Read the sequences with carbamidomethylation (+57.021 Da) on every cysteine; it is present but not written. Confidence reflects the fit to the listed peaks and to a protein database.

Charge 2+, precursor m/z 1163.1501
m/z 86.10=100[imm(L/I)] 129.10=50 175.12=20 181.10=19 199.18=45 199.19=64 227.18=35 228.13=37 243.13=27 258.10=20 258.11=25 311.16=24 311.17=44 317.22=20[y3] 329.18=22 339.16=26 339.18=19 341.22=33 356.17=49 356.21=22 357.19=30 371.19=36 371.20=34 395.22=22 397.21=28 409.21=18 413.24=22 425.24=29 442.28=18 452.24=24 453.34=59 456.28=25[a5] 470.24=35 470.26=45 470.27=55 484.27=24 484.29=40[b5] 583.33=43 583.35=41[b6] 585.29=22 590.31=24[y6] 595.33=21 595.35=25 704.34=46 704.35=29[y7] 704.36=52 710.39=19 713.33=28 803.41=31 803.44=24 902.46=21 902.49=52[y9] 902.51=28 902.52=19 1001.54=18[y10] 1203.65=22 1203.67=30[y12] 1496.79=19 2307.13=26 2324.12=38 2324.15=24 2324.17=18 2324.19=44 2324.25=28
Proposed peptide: LIEAGVIDPTLTTVVVNTGDGLK (prob. 0.90)
Modifications: none | Formula: C103H177N25O35 | Calculated mass: 2324.2839 Da | Share of listed intensity explained: 19% | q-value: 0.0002

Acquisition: In terms of species, the sample is from Streptomyces globisporus. Conditions of this sample: material: mycelium; setting: rhizosphere isolate of wild medicinal plants; medium: ISP-4 broth; time: 3 days growth; extract: intracellular proteins, tryptic digest. The protease used was trypsin. Spectrometer: TripleTOF 5600.